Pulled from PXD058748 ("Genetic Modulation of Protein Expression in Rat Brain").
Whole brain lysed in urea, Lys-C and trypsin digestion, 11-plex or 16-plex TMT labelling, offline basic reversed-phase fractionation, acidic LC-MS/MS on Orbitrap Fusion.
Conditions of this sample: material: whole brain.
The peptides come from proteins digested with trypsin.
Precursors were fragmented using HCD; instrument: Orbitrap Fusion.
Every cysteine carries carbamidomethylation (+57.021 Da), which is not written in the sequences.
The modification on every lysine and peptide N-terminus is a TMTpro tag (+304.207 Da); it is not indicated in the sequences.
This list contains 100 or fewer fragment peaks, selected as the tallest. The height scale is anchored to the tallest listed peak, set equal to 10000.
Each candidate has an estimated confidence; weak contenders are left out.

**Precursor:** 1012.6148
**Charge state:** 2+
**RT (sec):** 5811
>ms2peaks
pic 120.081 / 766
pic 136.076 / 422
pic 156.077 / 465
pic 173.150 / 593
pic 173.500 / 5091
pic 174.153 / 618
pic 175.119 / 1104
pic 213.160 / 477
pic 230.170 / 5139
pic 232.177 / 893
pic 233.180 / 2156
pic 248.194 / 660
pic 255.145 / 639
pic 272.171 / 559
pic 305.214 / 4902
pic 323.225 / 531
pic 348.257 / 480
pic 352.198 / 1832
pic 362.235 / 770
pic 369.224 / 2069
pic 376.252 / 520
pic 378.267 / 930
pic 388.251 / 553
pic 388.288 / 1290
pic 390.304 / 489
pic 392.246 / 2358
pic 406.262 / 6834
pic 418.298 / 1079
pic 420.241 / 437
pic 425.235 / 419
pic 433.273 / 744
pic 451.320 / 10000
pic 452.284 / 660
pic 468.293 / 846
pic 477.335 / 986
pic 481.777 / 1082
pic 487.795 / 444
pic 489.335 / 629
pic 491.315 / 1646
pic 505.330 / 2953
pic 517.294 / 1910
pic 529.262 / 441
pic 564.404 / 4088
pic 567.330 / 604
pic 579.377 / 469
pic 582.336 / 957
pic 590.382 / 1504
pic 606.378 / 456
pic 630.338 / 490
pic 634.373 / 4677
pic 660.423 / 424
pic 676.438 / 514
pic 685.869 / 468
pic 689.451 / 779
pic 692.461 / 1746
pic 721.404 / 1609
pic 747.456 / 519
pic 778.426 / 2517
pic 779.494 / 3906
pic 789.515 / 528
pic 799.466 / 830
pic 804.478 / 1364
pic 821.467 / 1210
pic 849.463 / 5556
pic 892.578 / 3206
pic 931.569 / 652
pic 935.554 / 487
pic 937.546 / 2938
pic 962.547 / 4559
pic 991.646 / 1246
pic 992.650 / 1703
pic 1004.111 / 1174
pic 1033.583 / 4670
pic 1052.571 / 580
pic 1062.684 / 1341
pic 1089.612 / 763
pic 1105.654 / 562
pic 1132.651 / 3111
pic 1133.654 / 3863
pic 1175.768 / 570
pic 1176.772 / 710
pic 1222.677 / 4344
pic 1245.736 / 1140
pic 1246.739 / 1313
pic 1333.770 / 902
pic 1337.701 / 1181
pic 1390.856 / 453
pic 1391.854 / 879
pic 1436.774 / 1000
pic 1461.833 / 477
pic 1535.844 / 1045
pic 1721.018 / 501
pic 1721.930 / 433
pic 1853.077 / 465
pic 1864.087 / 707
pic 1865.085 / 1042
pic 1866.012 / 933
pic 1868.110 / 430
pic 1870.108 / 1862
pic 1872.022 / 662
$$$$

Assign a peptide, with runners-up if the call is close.
TVESGALAVLSQLK [almost certain]

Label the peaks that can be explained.
- 451.320: y1
- 564.404: y2
- 692.461: y3
- 779.494: y4
- 892.578: y5
- 991.646: y6
- 1062.684: y7
- 1175.768: y8
- 1390.856: y11
- 406.262: b1
- 505.330: b2
- 634.373: b3
- 721.404: b4
- 778.426: b5
- 849.463: b6
- 962.547: b7
- 1033.583: b8
- 1132.651: b9
- 1245.736: b10
- 579.377: y8-H2O++
- 378.267: a1
- 477.335: a2
- 606.378: a3
- 821.467: a6
- 1004.111: precursor-NH3++
- 213.160: VL internal
- 305.214: tag ion
- 1133.654: b9 isotope
- 1176.772: y8 isotope
- 1246.739: b10 isotope

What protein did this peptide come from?
Immunoglobulin superfamily containing leucine-rich repeat protein 2 (Islr2, M0R4G0), residues 90 to 103.

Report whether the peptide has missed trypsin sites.
No missed sites.